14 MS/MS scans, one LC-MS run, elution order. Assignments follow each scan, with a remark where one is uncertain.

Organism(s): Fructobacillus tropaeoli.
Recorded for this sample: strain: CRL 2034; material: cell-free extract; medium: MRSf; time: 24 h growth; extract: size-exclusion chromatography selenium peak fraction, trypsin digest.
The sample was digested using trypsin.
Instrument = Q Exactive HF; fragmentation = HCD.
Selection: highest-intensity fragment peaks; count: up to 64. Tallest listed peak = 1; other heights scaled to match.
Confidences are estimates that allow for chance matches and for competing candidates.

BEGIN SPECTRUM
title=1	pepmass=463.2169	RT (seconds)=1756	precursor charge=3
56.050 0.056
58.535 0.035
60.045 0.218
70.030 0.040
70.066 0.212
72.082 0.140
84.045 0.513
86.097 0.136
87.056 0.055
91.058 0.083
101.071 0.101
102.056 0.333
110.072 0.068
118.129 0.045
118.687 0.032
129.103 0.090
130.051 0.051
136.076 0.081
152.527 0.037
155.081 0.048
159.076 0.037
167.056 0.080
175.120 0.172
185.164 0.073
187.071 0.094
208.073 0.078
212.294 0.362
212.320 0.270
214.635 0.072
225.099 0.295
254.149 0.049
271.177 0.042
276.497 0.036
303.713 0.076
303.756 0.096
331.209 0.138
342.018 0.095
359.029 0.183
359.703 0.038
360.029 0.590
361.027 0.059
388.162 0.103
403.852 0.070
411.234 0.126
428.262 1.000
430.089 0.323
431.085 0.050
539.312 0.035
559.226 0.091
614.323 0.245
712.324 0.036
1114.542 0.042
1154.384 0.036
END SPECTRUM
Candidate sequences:
1) SHYGNSQGEPGVR | 0.99
Calculated mass: 1386.6276 Da
Measured neutral mass: 1386.629 Da
Matched peaks: y1 (175.120); y3 (331.209); y4 (428.262); y4^2+ (214.635); y6 (614.323); b2 (225.099); b3 (388.162); b5 (559.226); y4-NH3 (411.234); a1 (60.045); int PGV (254.149); P immonium (70.066); V immonium (72.082); E-H2O immonium (84.045); N immonium (87.056); Q immonium (101.071); E immonium (102.056); H immonium (110.072); Y immonium (136.076)

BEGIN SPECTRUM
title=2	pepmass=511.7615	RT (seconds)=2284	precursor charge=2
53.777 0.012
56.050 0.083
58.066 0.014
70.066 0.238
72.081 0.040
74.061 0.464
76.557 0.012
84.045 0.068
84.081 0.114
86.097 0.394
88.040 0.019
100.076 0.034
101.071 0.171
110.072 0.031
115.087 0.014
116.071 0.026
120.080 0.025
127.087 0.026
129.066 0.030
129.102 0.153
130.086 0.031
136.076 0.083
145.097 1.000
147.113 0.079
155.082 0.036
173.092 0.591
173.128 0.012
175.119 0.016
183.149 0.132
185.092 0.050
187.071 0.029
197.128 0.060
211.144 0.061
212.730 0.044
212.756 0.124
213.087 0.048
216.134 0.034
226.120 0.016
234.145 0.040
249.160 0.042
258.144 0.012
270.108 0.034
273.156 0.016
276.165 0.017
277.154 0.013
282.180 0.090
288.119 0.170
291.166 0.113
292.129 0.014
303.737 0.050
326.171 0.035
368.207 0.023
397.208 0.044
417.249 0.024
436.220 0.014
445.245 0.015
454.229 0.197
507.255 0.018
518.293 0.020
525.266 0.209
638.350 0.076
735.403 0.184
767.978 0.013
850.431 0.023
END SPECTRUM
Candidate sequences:
1) TADPIAYGSK | 0.99
Calculated mass: 1021.5080 Da
Protein's organism: Fructobacillus tropaeoli
Measured neutral mass: 1021.508 Da
Matched peaks: y1 (147.113); y2 (234.145); y3 (291.166); y4 (454.229); y5 (525.266); y6 (638.350); y7 (735.403); y7^2+ (368.207); y8 (850.431); b2 (173.092); b3 (288.119); y1-H2O (129.102); y1-NH3 (130.086); y2-H2O (216.134); y3-H2O (273.156); y4-H2O (436.220); y5-H2O (507.255); b2-H2O (155.082); b3-H2O (270.108); a1 (74.061); a2 (145.097); int PI-CO (183.149); int DP-CO (185.092); int AD (187.071); int PI (211.144); int DP (213.087); int PIA (282.180); int AYG (292.129); int DPI (326.171); int ADPI (397.208); int PIAY (445.245); P immonium (70.066); K-NH3 immonium (84.081); L/I immonium (86.097); D immonium (88.040); Y immonium (136.076)

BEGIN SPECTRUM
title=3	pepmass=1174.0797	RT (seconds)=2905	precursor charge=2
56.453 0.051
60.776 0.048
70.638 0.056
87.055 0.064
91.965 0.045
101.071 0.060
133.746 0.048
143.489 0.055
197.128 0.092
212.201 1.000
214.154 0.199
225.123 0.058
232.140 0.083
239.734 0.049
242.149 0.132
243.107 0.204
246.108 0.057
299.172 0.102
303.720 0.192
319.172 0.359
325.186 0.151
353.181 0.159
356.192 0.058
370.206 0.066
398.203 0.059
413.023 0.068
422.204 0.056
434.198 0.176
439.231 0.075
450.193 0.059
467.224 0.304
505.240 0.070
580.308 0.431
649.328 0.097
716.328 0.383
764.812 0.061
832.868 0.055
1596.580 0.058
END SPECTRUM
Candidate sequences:
1) QLGANLSTSVGNTSTVTPNADSGR | 0.90
Calculated mass: 2346.1411 Da
Protein's organism: Fructobacillus tropaeoli
Measured neutral mass: 2346.145 Da
Matched peaks: y2 (232.140); y3 (319.172); y4 (434.198); y5 (505.240); y7 (716.328); b2 (242.149); b3 (299.172); b4 (370.206); b2-NH3 (225.123); b4-NH3 (353.181); b5-NH3 (467.224); b6-NH3 (580.308); a1 (101.071); a2 (214.154); int GAN (243.107); int LGAN (356.192); N immonium (87.055)

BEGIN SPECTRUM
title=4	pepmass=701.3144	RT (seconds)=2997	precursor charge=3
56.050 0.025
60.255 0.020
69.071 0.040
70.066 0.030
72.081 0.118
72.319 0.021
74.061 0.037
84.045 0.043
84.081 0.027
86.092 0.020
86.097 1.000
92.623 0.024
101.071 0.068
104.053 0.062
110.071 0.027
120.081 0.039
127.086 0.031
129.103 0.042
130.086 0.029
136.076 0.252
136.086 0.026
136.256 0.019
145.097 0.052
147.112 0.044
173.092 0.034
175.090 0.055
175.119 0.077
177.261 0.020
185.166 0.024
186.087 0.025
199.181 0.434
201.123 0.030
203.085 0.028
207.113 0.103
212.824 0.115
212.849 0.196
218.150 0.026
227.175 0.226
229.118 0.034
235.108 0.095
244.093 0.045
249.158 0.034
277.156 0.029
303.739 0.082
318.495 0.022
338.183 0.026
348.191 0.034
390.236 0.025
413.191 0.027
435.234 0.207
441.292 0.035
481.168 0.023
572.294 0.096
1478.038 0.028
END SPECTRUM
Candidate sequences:
1) ILYAMDQDSNTYDHPYR | 0.90
Calculated mass: 2100.9211 Da
Protein's organism: Fructobacillus tropaeoli
Measured neutral mass: 2100.921 Da
Matched peaks: y1 (175.119); y2 (338.183); y3 (435.234); y4 (572.294); b2 (227.175); b3 (390.236); a2 (199.181); int AM-CO (175.090); int AM (203.085); int YA-CO (207.113); int YA (235.108); int DQ (244.093); int LY-CO (249.158); int LY (277.156); int LYA (348.191); P immonium (70.066); T immonium (74.061); Q-NH3 immonium (84.045); L/I immonium (86.097); Q immonium (101.071); M immonium (104.053); H immonium (110.071); Y immonium (136.076)

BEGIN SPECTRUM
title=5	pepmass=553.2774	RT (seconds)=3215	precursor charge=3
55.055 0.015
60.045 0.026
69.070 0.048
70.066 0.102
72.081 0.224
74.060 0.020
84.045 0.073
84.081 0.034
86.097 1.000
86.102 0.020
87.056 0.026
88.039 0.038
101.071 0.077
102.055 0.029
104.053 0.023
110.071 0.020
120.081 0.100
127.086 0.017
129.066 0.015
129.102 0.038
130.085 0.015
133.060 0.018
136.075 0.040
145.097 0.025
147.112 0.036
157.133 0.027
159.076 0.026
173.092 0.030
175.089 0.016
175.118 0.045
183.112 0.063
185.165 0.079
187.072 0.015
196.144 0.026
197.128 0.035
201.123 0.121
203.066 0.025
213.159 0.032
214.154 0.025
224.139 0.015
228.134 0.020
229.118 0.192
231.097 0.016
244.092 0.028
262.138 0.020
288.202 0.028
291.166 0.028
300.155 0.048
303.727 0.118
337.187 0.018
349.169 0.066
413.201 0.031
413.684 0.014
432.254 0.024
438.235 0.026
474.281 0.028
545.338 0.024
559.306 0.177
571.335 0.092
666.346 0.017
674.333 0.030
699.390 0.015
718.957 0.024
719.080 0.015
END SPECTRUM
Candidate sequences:
1) VLTENEASDQPWLR | 0.90
Calculated mass: 1656.8107 Da
Measured neutral mass: 1656.810 Da
Matched peaks: y1 (175.118); y2 (288.202); y3 (474.281); y4 (571.335); y5 (699.390); b2 (213.159); a2 (185.165); int AS (159.076); int SD (203.066); int TE (231.097); int EN (244.092); S immonium (60.045); P immonium (70.066); V immonium (72.081); T immonium (74.060); E-H2O immonium (84.045); L/I immonium (86.097); N immonium (87.056); D immonium (88.039); Q immonium (101.071); E immonium (102.055)

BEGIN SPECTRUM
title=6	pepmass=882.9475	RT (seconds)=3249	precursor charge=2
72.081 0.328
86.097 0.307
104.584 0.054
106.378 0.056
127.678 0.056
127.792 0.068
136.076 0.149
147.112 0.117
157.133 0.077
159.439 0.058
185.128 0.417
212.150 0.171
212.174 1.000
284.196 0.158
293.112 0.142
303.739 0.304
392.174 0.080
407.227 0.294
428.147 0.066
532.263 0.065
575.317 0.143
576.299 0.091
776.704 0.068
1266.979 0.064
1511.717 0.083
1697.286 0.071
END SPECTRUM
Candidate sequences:
1) IAVYELQM(+15.99)PEPAPYK | 0.90
Calculated mass: 1763.8804 Da
Protein's organism: Fructobacillus tropaeoli
Measured neutral mass: 1763.880 Da
Matched peaks: y1 (147.112); y3 (407.227); y5 (575.317); b2 (185.128); b3 (284.196); b5 (576.299); a2 (157.133); int YE (293.112); V immonium (72.081); L/I immonium (86.097); Y immonium (136.076)

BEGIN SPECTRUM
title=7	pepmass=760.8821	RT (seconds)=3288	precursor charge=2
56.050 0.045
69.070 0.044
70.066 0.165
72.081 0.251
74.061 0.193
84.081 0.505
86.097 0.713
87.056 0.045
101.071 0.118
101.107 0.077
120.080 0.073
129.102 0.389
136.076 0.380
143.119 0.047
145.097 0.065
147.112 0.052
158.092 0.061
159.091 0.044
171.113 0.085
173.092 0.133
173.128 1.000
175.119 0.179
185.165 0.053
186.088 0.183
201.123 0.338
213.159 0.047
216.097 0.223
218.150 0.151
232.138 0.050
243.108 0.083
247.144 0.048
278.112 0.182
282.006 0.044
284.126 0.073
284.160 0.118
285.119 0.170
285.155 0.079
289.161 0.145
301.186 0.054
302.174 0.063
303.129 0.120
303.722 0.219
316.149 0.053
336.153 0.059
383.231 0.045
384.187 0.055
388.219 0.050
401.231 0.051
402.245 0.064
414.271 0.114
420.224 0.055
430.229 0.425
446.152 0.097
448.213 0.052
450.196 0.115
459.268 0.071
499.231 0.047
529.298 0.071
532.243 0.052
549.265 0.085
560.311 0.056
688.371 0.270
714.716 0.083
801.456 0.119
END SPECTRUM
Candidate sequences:
1) IGAGSMIDM(+15.99)GAVLGGR | 0.70
2) IGAGSM(+15.99)IDMGAVLGGR | 0.20
Same sequence; the site is what is uncertain.
Measured neutral mass: 1519.750 Da
Matched peaks (best match): y1 (175.119); y2 (232.138); y3 (289.161); y4 (402.245); b2 (171.113); y1-NH3 (158.092); b6-H2O (499.231); a2 (143.119); V immonium (72.081); L/I immonium (86.097)

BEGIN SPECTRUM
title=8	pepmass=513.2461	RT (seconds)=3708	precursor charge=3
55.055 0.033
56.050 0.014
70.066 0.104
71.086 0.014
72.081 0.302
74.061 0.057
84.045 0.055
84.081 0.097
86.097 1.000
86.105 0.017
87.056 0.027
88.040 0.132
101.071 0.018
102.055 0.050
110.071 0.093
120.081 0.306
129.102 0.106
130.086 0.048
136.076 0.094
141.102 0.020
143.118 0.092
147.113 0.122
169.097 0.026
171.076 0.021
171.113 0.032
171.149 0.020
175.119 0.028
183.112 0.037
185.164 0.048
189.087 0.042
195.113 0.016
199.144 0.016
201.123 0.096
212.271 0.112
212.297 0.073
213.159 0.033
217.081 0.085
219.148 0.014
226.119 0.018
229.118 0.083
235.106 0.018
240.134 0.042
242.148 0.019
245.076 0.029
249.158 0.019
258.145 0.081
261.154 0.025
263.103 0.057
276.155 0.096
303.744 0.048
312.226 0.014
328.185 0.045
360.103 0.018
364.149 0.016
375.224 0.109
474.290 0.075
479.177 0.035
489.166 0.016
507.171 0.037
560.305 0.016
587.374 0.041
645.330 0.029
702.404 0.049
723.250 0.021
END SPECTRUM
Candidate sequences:
1) TDFDEDLDLVVEK | 0.99
Calculated mass: 1536.7195 Da
Protein's organism: Fructobacillus tropaeoli
Measured neutral mass: 1536.716 Da
Matched peaks: y1 (147.113); y1^2+ (74.061); y2 (276.155); y3 (375.224); y4 (474.290); y5 (587.374); y6 (702.404); b2 (217.081); b3 (364.149); b4 (479.177); b6 (723.250); y1-H2O (129.102); y1-NH3 (130.086); y2-H2O (258.145); a2 (189.087); int VV-CO (171.149); int LV-CO (185.164); int VV (199.144); int DL-CO (201.123); int LV (213.159); int DL (229.118); int DF-CO (235.106); int DE (245.076); int DF (263.103); int LVV (312.226); int DLV (328.185); int DED (360.103); int DFDE (507.171); V immonium (72.081); E-H2O immonium (84.045); K-NH3 immonium (84.081); L/I immonium (86.097); D immonium (88.040); E immonium (102.055); F immonium (120.081)

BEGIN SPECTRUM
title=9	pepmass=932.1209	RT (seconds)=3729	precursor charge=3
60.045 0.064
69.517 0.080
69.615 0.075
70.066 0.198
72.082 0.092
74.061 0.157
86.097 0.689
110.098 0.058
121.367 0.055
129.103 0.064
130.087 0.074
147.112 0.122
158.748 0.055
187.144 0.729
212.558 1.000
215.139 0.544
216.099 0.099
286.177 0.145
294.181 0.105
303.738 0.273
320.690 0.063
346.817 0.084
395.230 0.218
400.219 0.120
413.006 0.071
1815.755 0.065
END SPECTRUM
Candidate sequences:
1) TIANPYTNNTISSDNTTTYVDITFK | 0.90
Calculated mass: 2793.3345 Da
Measured neutral mass: 2793.341 Da
Matched peaks: y1 (147.112); y1^2+ (74.061); y2 (294.181); y3 (395.230); b2 (215.139); b3 (286.177); b4 (400.219); y1-H2O (129.103); y1-NH3 (130.087); a2 (187.144); int TN (216.099); S immonium (60.045); P immonium (70.066); V immonium (72.082); L/I immonium (86.097)

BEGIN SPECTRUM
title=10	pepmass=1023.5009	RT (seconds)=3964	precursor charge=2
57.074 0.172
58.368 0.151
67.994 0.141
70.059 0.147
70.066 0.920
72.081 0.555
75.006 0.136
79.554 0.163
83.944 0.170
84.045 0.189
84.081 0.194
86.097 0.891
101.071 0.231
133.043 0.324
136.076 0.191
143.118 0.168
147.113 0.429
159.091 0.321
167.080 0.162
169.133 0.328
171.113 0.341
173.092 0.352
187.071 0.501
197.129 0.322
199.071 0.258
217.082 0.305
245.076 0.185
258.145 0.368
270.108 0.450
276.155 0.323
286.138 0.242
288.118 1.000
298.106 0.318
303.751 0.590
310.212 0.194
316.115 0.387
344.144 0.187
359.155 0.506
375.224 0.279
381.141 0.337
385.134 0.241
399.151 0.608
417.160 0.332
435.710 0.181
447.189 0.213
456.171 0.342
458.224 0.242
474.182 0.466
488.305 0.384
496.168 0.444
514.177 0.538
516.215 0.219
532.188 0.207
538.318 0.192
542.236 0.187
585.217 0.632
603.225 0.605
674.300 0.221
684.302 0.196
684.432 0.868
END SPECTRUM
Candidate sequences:
1) EDATDAVPSFDDVPVLVEK | 0.99
Calculated mass: 2044.9841 Da
Protein's organism: Fructobacillus tropaeoli
Measured neutral mass: 2044.987 Da
Matched peaks: y1 (147.113); y2 (276.155); y3 (375.224); y4 (488.305); y6 (684.432); b2 (245.076); b3 (316.115); b4 (417.160); b5 (532.188); b6 (603.225); y2-H2O (258.145); b3-H2O (298.106); b4-H2O (399.151); b5-H2O (514.177); b6-H2O (585.217); a2 (217.082); a3 (288.118); int AV-CO (143.118); int VP-CO (169.133); int AV (171.113); int AT (173.092); int DA (187.071); int VP (197.129); int DAV (286.138); int PVL (310.212); int ATDA (359.155); int PSFD (447.189); P immonium (70.066); V immonium (72.081); E-H2O immonium (84.045); K-NH3 immonium (84.081); L/I immonium (86.097)

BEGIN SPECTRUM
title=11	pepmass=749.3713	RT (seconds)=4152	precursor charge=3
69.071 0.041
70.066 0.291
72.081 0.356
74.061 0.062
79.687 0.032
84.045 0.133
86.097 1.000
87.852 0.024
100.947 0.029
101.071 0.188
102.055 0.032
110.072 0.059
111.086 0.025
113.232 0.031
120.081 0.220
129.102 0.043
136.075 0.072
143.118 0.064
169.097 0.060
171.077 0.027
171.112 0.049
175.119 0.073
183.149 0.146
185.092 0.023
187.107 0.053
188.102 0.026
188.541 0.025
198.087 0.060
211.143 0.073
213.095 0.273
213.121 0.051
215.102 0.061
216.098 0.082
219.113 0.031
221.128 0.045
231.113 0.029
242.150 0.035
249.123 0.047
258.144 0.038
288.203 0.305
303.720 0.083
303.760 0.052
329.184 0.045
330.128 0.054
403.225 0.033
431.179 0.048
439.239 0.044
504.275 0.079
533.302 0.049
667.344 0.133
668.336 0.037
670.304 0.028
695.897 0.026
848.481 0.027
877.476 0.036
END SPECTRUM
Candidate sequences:
1) VDDTFTFASGIQSPIYTDLR | 0.90
Calculated mass: 2245.0903 Da
Protein's organism: Fructobacillus tropaeoli
Measured neutral mass: 2245.092 Da
Matched peaks: y1 (175.119); y2 (288.203); y3 (403.225); y4 (504.275); y5 (667.344); y7 (877.476); y7^2+ (439.239); b2 (215.102); b3 (330.128); b4 (431.179); a2 (187.107); int GI-CO (143.118); int GI (171.112); int PI-CO (183.149); int SP (185.092); int QS-CO (188.102); int QS-H2O (198.087); int PI (211.143); int QS (216.098); int FA (219.113); int TF-CO (221.128); int TF-H2O (231.113); int IQ (242.150); int TF (249.123); int SGI (258.144); int IQS (329.184); P immonium (70.066); V immonium (72.081); T immonium (74.061); Q-NH3 immonium (84.045); L/I immonium (86.097); Q immonium (101.071); F immonium (120.081); Y immonium (136.075)

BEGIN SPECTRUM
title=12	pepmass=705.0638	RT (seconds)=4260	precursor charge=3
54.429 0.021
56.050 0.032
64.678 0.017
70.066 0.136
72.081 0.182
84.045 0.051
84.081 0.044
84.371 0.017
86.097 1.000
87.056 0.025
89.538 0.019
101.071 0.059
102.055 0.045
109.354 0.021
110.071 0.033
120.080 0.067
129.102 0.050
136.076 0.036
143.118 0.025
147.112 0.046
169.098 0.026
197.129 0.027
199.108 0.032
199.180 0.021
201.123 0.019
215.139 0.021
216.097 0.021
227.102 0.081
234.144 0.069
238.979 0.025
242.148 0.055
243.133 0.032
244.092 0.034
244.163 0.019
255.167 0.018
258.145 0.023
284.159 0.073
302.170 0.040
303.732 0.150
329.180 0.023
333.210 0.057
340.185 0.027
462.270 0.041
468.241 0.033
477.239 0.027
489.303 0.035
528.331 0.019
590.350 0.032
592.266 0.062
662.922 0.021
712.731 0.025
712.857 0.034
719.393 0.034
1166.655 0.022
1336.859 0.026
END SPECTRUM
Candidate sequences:
1) STLLNTLAPELQLETGVVSK | 0.90
Calculated mass: 2112.1678 Da
Protein's organism: Fructobacillus tropaeoli
Measured neutral mass: 2112.170 Da
Matched peaks: y1 (147.112); y2 (234.144); y3 (333.210); y5 (489.303); y6 (590.350); y7 (719.393); b3 (302.170); y1-H2O (129.102); b3-H2O (284.159); int AP (169.098); int TL-H2O (197.129); int PE-CO (199.108); int TL (215.139); int NT (216.097); int PE (227.102); int LQ (242.148); int EL (243.133); int TGV (258.145); int LNT (329.180); int PEL (340.185); int PELQ (468.241); P immonium (70.066); V immonium (72.081); E-H2O immonium (84.045); K-NH3 immonium (84.081); L/I immonium (86.097); N immonium (87.056); Q immonium (101.071); E immonium (102.055)

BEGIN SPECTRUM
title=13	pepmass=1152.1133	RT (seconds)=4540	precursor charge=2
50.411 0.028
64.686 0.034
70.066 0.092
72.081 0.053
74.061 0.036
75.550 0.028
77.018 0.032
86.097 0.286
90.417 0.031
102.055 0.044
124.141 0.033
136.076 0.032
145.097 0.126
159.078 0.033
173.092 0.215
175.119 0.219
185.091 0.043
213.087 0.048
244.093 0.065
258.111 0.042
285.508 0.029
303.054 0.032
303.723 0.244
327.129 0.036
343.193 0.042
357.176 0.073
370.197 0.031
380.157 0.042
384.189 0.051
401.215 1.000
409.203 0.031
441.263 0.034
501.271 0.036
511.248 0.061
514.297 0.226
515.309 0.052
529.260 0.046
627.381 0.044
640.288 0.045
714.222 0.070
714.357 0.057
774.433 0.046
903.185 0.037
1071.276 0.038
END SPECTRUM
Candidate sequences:
1) TALGGEETLSTIQLDFLLPER | 0.90
Calculated mass: 2302.2056 Da
Protein's organism: Fructobacillus tropaeoli
Measured neutral mass: 2302.212 Da
Matched peaks: y1 (175.119); y3 (401.215); y4 (514.297); y5 (627.381); b2 (173.092); b4 (343.193); b6 (529.260); y3-NH3 (384.189); b6-H2O (511.248); b7-H2O (640.288); a1 (74.061); a2 (145.097); int GGE (244.093); int QLD (357.176); P immonium (70.066); L/I immonium (86.097); E immonium (102.055)

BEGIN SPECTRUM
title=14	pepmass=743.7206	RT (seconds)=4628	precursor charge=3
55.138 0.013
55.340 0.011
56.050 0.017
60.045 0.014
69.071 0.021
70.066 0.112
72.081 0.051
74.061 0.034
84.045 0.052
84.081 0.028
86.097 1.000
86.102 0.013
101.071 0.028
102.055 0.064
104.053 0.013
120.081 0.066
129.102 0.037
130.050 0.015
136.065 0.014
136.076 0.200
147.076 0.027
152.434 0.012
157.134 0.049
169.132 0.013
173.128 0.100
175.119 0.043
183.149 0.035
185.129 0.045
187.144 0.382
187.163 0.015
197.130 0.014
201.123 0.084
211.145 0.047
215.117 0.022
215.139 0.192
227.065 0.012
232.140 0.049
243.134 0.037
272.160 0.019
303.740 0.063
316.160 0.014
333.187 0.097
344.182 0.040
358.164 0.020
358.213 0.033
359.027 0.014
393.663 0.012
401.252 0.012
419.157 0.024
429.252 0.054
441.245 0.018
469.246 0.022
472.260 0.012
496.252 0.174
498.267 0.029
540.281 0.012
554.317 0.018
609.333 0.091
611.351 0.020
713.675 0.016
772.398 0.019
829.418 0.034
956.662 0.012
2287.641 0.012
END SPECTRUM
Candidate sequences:
1) TIEPLFASIALEDGYLYTGR | 0.99
Calculated mass: 2228.1365 Da
Protein's organism: Fructobacillus tropaeoli
Measured neutral mass: 2228.140 Da
Matched peaks: y1 (175.119); y2 (232.140); y3 (333.187); y4 (496.252); y5 (609.333); y6 (772.398); y7 (829.418); b2 (215.139); b3 (344.182); b5 (554.317); y2-NH3 (215.117); y3-NH3 (316.160); b2-H2O (197.130); a1 (74.061); a2 (187.144); int IA-CO (157.134); int SI-CO (173.128); int PL-CO (183.149); int IA (185.129); int SI (201.123); int PL (211.145); int IE (243.134); int ASI (272.160); int PLF (358.213); int PLFA (429.252); S immonium (60.045); P immonium (70.066); E-H2O immonium (84.045); L/I immonium (86.097); E immonium (102.055); F immonium (120.081); Y immonium (136.076)